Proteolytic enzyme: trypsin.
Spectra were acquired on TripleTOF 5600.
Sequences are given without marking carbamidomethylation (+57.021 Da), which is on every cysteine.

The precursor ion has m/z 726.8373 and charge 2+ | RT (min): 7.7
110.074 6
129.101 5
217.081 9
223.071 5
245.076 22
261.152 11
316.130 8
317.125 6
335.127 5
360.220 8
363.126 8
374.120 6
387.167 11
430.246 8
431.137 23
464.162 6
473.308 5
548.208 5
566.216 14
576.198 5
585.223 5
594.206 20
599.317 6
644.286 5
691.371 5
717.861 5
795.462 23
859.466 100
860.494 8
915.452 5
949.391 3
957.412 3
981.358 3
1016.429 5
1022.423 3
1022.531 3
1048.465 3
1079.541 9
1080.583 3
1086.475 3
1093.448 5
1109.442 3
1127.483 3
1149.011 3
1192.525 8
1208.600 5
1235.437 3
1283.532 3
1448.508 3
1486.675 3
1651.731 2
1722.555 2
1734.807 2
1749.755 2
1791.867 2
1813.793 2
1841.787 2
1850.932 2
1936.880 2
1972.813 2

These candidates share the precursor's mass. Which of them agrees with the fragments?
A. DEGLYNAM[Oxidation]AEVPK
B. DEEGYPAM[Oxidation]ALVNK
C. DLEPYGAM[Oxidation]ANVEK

Answer: B

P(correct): 0.99
Ion assignments: 261.152 (y2); 360.220 (y3); 473.308 (y4); 691.371 (y6); 859.466 (y8); 430.246 (y8^2); 1022.531 (y9); 1079.541 (y10); 1208.600 (y11); 245.076 (b2); 374.120 (b3); 431.137 (b4); 594.206 (b5); 1093.448 (b10); 1192.525 (b11); 129.101 (y1-H2O); 576.198 (b5-H2O); 217.081 (a2); 316.130 (int PAM[Oxidation]); 387.167 (int PAM[Oxidation]A); 599.317 (int PAM[Oxidation]ALV)